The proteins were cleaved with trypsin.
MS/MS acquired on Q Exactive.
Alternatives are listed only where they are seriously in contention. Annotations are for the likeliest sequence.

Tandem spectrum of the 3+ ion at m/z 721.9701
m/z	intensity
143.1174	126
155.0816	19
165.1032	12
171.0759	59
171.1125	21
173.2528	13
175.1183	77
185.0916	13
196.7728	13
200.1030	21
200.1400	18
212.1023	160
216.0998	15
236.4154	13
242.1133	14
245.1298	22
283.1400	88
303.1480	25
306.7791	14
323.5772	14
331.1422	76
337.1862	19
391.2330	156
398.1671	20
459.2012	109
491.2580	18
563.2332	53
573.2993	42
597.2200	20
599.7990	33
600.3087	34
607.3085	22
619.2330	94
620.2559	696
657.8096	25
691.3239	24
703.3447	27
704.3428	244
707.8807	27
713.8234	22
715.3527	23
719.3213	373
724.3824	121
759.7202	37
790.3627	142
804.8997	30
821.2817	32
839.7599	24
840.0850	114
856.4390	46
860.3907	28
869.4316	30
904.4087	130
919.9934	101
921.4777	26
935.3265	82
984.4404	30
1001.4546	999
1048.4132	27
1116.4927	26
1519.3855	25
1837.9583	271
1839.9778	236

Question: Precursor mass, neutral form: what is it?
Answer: 2162.888 Da = 3 × (m/z − 1.00728).

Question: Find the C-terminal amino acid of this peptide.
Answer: R = arginine.

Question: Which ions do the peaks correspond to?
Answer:
175.1183 y1
563.2332 y4
620.2559 y5
719.3213 y6
790.3627 y7
904.4087 y8
1001.4546 y9
1116.4927 y10
171.1125 b1
331.1422 b2
459.2012 b3
619.2330 b4
821.2817 b6
935.3265 b7
1048.4132 b8
984.4404 y9-NH3
143.1174 a1
303.1480 a2
212.1023 int(PN)
283.1400 int(PNA)
398.1671 int(DPNA)

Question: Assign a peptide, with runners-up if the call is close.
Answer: [Carbamidomethyl]-LC[Carbamidomethyl]QC[Carbamidomethyl]SDNIDPNAVGNC[Carbamidomethyl]NR (prob. 0.90)

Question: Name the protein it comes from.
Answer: Laminin subunit gamma-1 (LAMC1, P11047), residues 827 to 844.

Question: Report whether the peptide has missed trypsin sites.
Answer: The peptide contains none.

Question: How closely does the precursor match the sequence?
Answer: Expected m/z 721.9703; deviation -0.3 ppm.